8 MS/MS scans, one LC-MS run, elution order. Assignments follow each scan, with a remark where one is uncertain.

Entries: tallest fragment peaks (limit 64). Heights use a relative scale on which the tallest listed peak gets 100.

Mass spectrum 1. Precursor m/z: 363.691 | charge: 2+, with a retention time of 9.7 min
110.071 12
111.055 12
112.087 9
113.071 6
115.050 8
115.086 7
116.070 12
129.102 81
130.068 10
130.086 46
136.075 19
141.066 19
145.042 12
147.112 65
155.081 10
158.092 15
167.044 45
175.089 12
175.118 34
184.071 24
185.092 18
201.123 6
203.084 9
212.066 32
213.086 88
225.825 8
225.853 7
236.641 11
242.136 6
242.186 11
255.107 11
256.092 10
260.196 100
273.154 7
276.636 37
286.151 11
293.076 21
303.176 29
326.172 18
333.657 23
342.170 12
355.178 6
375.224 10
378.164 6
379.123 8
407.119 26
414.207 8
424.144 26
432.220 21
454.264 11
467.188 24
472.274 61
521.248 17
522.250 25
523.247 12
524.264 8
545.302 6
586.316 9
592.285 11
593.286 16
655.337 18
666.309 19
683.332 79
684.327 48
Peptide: AS[Dehydrated]NPDLK
Conf.: 0.90
Alternatives: n/a
Formula: C31H51N9O11; Order taken from the database: none
Identified fragments:
110.071 12 n/a
111.055 12 n/a
112.087 9 n/a
113.071 6 a2
115.050 8 n/a
115.086 7 n/a
116.070 12 n/a
129.102 81 y1-H2O
130.068 10 n/a
130.086 46 y1-NH3
136.075 19 n/a
141.066 19 b2
145.042 12 n/a
147.112 65 y1
155.081 10 n/a
158.092 15 n/a
167.044 45 n/a
175.089 12 n/a
175.118 34 n/a
184.071 24 n/a
185.092 18 n/a
201.123 6 n/a
203.084 9 n/a
212.066 32 n/a
213.086 88 n/a
225.825 8 n/a
225.853 7 n/a
236.641 11 y4²⁺
242.136 6 n/a
242.186 11 y2-H2O
255.107 11 b3
256.092 10 n/a
260.196 100 y2
273.154 7 n/a
276.636 37 n/a
286.151 11 n/a
293.076 21 n/a
303.176 29 n/a
326.172 18 int PDL
333.657 23 n/a
342.170 12 n/a
355.178 6 p-NH3²⁺
375.224 10 y3
378.164 6 n/a
379.123 8 n/a
407.119 26 n/a
414.207 8 n/a
424.144 26 n/a
432.220 21 n/a
454.264 11 y4-H2O
467.188 24 b5
472.274 61 y4
521.248 17 n/a
522.250 25 n/a
523.247 12 n/a
524.264 8 n/a
545.302 6 n/a
586.316 9 y5
592.285 11 n/a
593.286 16 n/a
655.337 18 y6
666.309 19 n/a
683.332 79 n/a
684.327 48 n/a

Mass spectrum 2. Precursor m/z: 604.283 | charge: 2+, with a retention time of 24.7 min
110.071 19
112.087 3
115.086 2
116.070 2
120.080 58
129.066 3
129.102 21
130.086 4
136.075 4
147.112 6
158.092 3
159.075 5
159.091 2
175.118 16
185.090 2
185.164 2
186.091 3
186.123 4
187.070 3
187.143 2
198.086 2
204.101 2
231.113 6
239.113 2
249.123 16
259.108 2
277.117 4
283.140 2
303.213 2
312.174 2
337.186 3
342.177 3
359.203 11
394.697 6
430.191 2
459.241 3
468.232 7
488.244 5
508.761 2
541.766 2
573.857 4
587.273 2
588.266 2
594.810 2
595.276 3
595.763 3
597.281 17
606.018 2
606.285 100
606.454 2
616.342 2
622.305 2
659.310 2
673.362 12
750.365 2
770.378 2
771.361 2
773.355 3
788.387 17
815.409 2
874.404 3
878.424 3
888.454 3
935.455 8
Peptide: NSQQQYFHR
Conf.: 0.80
Alternatives: n/a
Identified fragments:
110.071 19 H immonium
112.087 3 R-NH3 immonium
115.086 2 n/a
116.070 2 n/a
120.080 58 F immonium
129.066 3 n/a
129.102 21 n/a
130.086 4 n/a
136.075 4 Y immonium
147.112 6 n/a
158.092 3 y1-NH3
159.075 5 n/a
159.091 2 n/a
175.118 16 y1
185.090 2 n/a
185.164 2 n/a
186.091 3 n/a
186.123 4 n/a
187.070 3 n/a
187.143 2 n/a
198.086 2 n/a
204.101 2 n/a
231.113 6 n/a
239.113 2 n/a
249.123 16 n/a
259.108 2 n/a
277.117 4 n/a
283.140 2 n/a
303.213 2 n/a
312.174 2 y2
337.186 3 n/a
342.177 3 n/a
359.203 11 n/a
394.697 6 n/a
430.191 2 n/a
459.241 3 y3
468.232 7 n/a
488.244 5 n/a
508.761 2 n/a
541.766 2 n/a
573.857 4 n/a
587.273 2 n/a
588.266 2 n/a
594.810 2 n/a
595.276 3 p-H2O²⁺
595.763 3 p-NH3²⁺
597.281 17 n/a
606.018 2 n/a
606.285 100 n/a
606.454 2 n/a
616.342 2 n/a
622.305 2 y4
659.310 2 n/a
673.362 12 n/a
750.365 2 y5
770.378 2 n/a
771.361 2 n/a
773.355 3 n/a
788.387 17 n/a
815.409 2 n/a
874.404 3 n/a
878.424 3 y6
888.454 3 n/a
935.455 8 n/a

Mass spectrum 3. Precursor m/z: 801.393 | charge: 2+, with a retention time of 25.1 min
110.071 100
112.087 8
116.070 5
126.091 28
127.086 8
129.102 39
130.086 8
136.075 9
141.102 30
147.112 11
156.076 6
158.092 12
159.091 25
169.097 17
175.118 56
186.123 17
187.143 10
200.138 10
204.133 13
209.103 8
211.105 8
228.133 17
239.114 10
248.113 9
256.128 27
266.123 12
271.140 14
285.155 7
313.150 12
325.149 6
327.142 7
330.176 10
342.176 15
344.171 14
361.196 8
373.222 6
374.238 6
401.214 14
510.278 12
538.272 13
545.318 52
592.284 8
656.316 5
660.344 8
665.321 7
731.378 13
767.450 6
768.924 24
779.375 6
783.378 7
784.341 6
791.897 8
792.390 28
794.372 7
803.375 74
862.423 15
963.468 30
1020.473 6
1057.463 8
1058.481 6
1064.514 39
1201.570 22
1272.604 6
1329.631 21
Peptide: [Carbamidomethyl]-SKGAHTTMADALWR
Conf.: 0.65
Alternatives: SK[Carbamidomethyl]GAHTTMADALWR (0.05)
The doubt is over which residue is modified.
Identified fragments, assuming the first:
110.071 100 H immonium
112.087 8 R-NH3 immonium
116.070 5 n/a
126.091 28 n/a
127.086 8 n/a
129.102 39 n/a
130.086 8 n/a
136.075 9 n/a
141.102 30 n/a
147.112 11 n/a
156.076 6 n/a
158.092 12 y1-NH3
159.091 25 W immonium
169.097 17 n/a
175.118 56 y1
186.123 17 int KG
187.143 10 n/a
200.138 10 n/a
204.133 13 n/a
209.103 8 int AH
211.105 8 n/a
228.133 17 n/a
239.114 10 int HT
248.113 9 n/a
256.128 27 b2-NH3
266.123 12 int GAH
271.140 14 n/a
285.155 7 n/a
313.150 12 b3-NH3
325.149 6 n/a
327.142 7 n/a
330.176 10 b3
342.176 15 n/a
344.171 14 y2-NH3
361.196 8 y2
373.222 6 n/a
374.238 6 n/a
401.214 14 b4
510.278 12 a5
538.272 13 b5
545.318 52 y4
592.284 8 y10-H2O²⁺
656.316 5 y12-H2O²⁺
660.344 8 y5
665.321 7 y12²⁺
731.378 13 y6
767.450 6 n/a
768.924 24 n/a
779.375 6 n/a
783.378 7 n/a
784.341 6 n/a
791.897 8 n/a
792.390 28 p-H2O²⁺
794.372 7 n/a
803.375 74 n/a
862.423 15 y7
963.468 30 y8
1020.473 6 n/a
1057.463 8 b10
1058.481 6 n/a
1064.514 39 y9
1201.570 22 y10
1272.604 6 y11
1329.631 21 y12

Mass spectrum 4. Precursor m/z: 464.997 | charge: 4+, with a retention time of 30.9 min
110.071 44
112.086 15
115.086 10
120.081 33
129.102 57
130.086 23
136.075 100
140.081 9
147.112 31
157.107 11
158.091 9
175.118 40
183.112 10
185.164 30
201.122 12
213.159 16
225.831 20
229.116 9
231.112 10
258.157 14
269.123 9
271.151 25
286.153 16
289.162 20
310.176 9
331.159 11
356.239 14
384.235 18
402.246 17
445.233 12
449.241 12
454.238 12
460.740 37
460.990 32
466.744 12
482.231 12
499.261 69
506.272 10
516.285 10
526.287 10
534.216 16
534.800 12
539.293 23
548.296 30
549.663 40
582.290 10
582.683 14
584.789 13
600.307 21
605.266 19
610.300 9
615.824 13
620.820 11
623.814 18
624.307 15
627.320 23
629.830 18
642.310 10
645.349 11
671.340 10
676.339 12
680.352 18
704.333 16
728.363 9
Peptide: RNLDIERPT[Dehydrated]YTNLNR
Conf.: 0.45
Alternatives: RNLDIERPTYT[Dehydrated]NLNR (0.30); RNLDIE[Dehydrated]RPTYTNLNR (0.10)
The doubt is over which residue is modified.
Identified fragments, assuming the first:
110.071 44 n/a
112.086 15 R-NH3 immonium
115.086 10 n/a
120.081 33 n/a
129.102 57 n/a
130.086 23 n/a
136.075 100 Y immonium
140.081 9 n/a
147.112 31 n/a
157.107 11 y1-H2O
158.091 9 y1-NH3
175.118 40 y1
183.112 10 n/a
185.164 30 n/a
201.122 12 n/a
213.159 16 n/a
225.831 20 n/a
229.116 9 n/a
231.112 10 n/a
258.157 14 n/a
269.123 9 n/a
271.151 25 b2
286.153 16 n/a
289.162 20 y2
310.176 9 n/a
331.159 11 n/a
356.239 14 a3
384.235 18 b3
402.246 17 y3
445.233 12 n/a
449.241 12 b7²⁺
454.238 12 n/a
460.740 37 p-NH3⁴⁺
460.990 32 p-NH3⁴⁺ M+1
466.744 12 n/a
482.231 12 b4-NH3
499.261 69 b4
506.272 10 n/a
516.285 10 y4
526.287 10 n/a
534.216 16 n/a
534.800 12 n/a
539.293 23 b9²⁺
548.296 30 n/a
549.663 40 n/a
582.290 10 n/a
582.683 14 n/a
584.789 13 n/a
600.307 21 y5-NH3
605.266 19 n/a
610.300 9 n/a
615.824 13 n/a
620.820 11 b10²⁺
623.814 18 n/a
624.307 15 n/a
627.320 23 n/a
629.830 18 n/a
642.310 10 n/a
645.349 11 n/a
671.340 10 b11²⁺
676.339 12 n/a
680.352 18 n/a
704.333 16 n/a
728.363 9 b12²⁺

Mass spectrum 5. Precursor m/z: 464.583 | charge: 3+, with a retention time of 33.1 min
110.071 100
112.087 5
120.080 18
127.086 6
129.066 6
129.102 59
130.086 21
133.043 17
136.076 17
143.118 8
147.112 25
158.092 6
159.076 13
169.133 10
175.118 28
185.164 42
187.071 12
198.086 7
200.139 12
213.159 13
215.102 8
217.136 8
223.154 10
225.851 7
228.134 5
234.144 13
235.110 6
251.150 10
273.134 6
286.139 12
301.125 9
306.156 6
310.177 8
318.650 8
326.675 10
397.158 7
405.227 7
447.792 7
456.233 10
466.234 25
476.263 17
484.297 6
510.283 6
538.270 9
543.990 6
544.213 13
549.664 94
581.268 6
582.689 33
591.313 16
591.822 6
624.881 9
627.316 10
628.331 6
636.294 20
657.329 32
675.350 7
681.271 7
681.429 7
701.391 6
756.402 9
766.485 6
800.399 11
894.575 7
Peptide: RFSFITHLQDK
Conf.: 0.35
Alternatives: n/a
Identified fragments:
110.071 100 H immonium
112.087 5 R-NH3 immonium
120.080 18 F immonium
127.086 6 n/a
129.066 6 n/a
129.102 59 y1-H2O
130.086 21 y1-NH3
133.043 17 n/a
136.076 17 n/a
143.118 8 n/a
147.112 25 y1
158.092 6 n/a
159.076 13 n/a
169.133 10 n/a
175.118 28 n/a
185.164 42 n/a
187.071 12 n/a
198.086 7 n/a
200.139 12 n/a
213.159 13 n/a
215.102 8 n/a
217.136 8 n/a
223.154 10 n/a
225.851 7 n/a
228.134 5 n/a
234.144 13 n/a
235.110 6 n/a
251.150 10 n/a
273.134 6 n/a
286.139 12 n/a
301.125 9 n/a
306.156 6 n/a
310.177 8 n/a
318.650 8 n/a
326.675 10 n/a
397.158 7 n/a
405.227 7 n/a
447.792 7 n/a
456.233 10 n/a
466.234 25 n/a
476.263 17 n/a
484.297 6 n/a
510.283 6 a4
538.270 9 b4
543.990 6 n/a
544.213 13 n/a
549.664 94 n/a
581.268 6 n/a
582.689 33 n/a
591.313 16 n/a
591.822 6 n/a
624.881 9 n/a
627.316 10 n/a
628.331 6 n/a
636.294 20 n/a
657.329 32 n/a
675.350 7 n/a
681.271 7 n/a
681.429 7 n/a
701.391 6 n/a
756.402 9 n/a
766.485 6 n/a
800.399 11 n/a
894.575 7 n/a

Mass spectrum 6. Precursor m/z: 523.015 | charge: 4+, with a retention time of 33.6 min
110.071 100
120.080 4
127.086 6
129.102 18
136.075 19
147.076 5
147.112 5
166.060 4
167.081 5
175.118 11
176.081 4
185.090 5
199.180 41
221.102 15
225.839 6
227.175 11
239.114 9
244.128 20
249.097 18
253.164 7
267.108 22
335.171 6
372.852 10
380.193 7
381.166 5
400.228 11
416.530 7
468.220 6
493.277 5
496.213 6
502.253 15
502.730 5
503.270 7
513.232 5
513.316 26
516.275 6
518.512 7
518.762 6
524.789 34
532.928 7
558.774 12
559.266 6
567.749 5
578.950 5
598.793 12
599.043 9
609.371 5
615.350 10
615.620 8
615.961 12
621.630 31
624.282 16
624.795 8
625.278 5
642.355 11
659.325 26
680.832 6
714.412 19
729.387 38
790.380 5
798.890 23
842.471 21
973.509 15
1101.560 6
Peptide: LIEHPSSSHQMLSEIRPQ
Conf.: 0.99
Alternatives: n/a
Formula: C89H145N27O29S; Order taken from the database: E3-H4, P5-H9
Identified fragments:
110.071 100 H immonium
120.080 4 n/a
127.086 6 n/a
129.102 18 n/a
136.075 19 n/a
147.076 5 y1
147.112 5 n/a
166.060 4 n/a
167.081 5 int PS-H2O
175.118 11 n/a
176.081 4 n/a
185.090 5 int PS
199.180 41 a2
221.102 15 n/a
225.839 6 n/a
227.175 11 b2
239.114 9 int EH-CO
244.128 20 y2
249.097 18 int EH-H2O
253.164 7 n/a
267.108 22 int EH
335.171 6 n/a
372.852 10 b10³⁺
380.193 7 int IEH
381.166 5 n/a
400.228 11 y3
416.530 7 b11³⁺
468.220 6 n/a
493.277 5 b4
496.213 6 int PSSSH
502.253 15 n/a
502.730 5 n/a
503.270 7 n/a
513.232 5 n/a
513.316 26 y4
516.275 6 n/a
518.512 7 p-H2O⁴⁺
518.762 6 p-NH3⁴⁺
524.789 34 n/a
532.928 7 y14³⁺
558.774 12 b10²⁺
559.266 6 n/a
567.749 5 n/a
578.950 5 n/a
598.793 12 n/a
599.043 9 n/a
609.371 5 n/a
615.350 10 n/a
615.620 8 n/a
615.961 12 n/a
621.630 31 y16³⁺
624.282 16 n/a
624.795 8 n/a
625.278 5 n/a
642.355 11 y5
659.325 26 y17³⁺
680.832 6 b12²⁺
714.412 19 n/a
729.387 38 y6
790.380 5 y14-NH3²⁺
798.890 23 y14²⁺
842.471 21 y7
973.509 15 y8
1101.560 6 y9

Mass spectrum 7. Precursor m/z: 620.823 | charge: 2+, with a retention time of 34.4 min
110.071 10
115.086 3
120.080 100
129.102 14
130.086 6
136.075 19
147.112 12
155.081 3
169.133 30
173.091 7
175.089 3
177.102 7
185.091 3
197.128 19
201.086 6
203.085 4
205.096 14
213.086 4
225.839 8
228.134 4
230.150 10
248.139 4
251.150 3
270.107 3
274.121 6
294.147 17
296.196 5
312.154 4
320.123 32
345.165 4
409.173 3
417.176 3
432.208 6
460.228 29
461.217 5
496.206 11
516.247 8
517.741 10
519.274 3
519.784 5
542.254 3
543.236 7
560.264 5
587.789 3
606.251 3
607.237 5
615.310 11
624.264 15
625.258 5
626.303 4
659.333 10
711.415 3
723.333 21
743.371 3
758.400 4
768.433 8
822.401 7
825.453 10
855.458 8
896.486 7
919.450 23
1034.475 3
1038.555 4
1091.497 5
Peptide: MAAAAGPGAALSPR
Conf.: 0.60
Alternatives: n/a
Identified fragments:
110.071 10 n/a
115.086 3 n/a
120.080 100 n/a
129.102 14 n/a
130.086 6 n/a
136.075 19 n/a
147.112 12 n/a
155.081 3 n/a
169.133 30 n/a
173.091 7 n/a
175.089 3 a2
177.102 7 n/a
185.091 3 n/a
197.128 19 n/a
201.086 6 n/a
203.085 4 b2
205.096 14 n/a
213.086 4 n/a
225.839 8 n/a
228.134 4 n/a
230.150 10 n/a
248.139 4 n/a
251.150 3 n/a
270.107 3 n/a
274.121 6 b3
294.147 17 n/a
296.196 5 n/a
312.154 4 n/a
320.123 32 n/a
345.165 4 b4
409.173 3 n/a
417.176 3 n/a
432.208 6 n/a
460.228 29 n/a
461.217 5 n/a
496.206 11 n/a
516.247 8 n/a
517.741 10 n/a
519.274 3 n/a
519.784 5 y12²⁺
542.254 3 n/a
543.236 7 n/a
560.264 5 n/a
587.789 3 n/a
606.251 3 n/a
607.237 5 n/a
615.310 11 n/a
624.264 15 n/a
625.258 5 n/a
626.303 4 n/a
659.333 10 n/a
711.415 3 n/a
723.333 21 n/a
743.371 3 n/a
758.400 4 n/a
768.433 8 y8
822.401 7 n/a
825.453 10 y9
855.458 8 n/a
896.486 7 y10
919.450 23 n/a
1034.475 3 n/a
1038.555 4 y12
1091.497 5 n/a

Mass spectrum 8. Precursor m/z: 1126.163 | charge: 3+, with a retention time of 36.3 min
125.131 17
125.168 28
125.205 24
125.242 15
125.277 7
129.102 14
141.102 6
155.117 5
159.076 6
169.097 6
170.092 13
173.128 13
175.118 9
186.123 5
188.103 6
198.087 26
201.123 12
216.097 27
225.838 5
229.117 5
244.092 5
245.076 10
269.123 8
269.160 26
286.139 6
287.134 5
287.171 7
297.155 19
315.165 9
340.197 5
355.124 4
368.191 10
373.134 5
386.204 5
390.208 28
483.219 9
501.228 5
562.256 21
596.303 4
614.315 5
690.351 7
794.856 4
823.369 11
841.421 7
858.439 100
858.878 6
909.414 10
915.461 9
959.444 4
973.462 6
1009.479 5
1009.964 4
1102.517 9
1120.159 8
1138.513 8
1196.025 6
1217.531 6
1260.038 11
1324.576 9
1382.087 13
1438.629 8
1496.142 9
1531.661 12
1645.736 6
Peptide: GGTVADLDEQDEETVTAGGK[Carbamidomethyl]EDEDPAKGDQSR
Conf.: 0.55
Alternatives: GGTVADLDEQDEETVTAGGKE[Carbamidomethyl]DEDPAKGDQSR (0.20)
The doubt is over which residue is modified.
Identified fragments, assuming the first:
125.131 17 n/a
125.168 28 n/a
125.205 24 n/a
125.242 15 n/a
125.277 7 n/a
129.102 14 n/a
141.102 6 int PA-CO
155.117 5 n/a
159.076 6 int GT
169.097 6 int PA
170.092 13 n/a
173.128 13 int TV-CO
175.118 9 y1
186.123 5 int KG
188.103 6 a3
198.087 26 b3-H2O
201.123 12 int TV
216.097 27 b3
225.838 5 n/a
229.117 5 int DL
244.092 5 int QD
245.076 10 int DE
269.123 8 n/a
269.160 26 n/a
286.139 6 int VAD
287.134 5 int TAGG
287.171 7 a4
297.155 19 b4-H2O
315.165 9 b4
340.197 5 n/a
355.124 4 int DEQ-H2O
368.191 10 b5-H2O
373.134 5 int DEQ
386.204 5 b5
390.208 28 y3
483.219 9 b6-H2O
501.228 5 b6
562.256 21 y5
596.303 4 b7-H2O
614.315 5 b7
690.351 7 y6
794.856 4 y14²⁺
823.369 11 y15²⁺
841.421 7 n/a
858.439 100 y8
858.878 6 n/a
909.414 10 y17²⁺
915.461 9 n/a
959.444 4 n/a
973.462 6 y9
1009.479 5 y19²⁺
1009.964 4 n/a
1102.517 9 y10
1120.159 8 p-H2O³⁺
1138.513 8 y21²⁺
1196.025 6 y22²⁺
1217.531 6 y11
1260.038 11 n/a
1324.576 9 y24²⁺
1382.087 13 y25²⁺
1438.629 8 y26²⁺
1496.142 9 y27²⁺
1531.661 12 y28²⁺
1645.736 6 y15

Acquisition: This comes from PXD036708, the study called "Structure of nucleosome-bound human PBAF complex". The sample material stems from Homo sapiens. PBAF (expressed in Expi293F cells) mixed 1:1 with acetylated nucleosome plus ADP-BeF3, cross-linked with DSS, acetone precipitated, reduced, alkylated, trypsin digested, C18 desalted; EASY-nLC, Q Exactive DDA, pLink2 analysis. Sample conditions: strain: Expi293F; material: purified recombinant PBAF complex bound to acetylated nucleosome; treatment: DSS cross-linking with ADP-BeF3. Protease used: trypsin. Data were collected with HCD fragmentation on Q Exactive.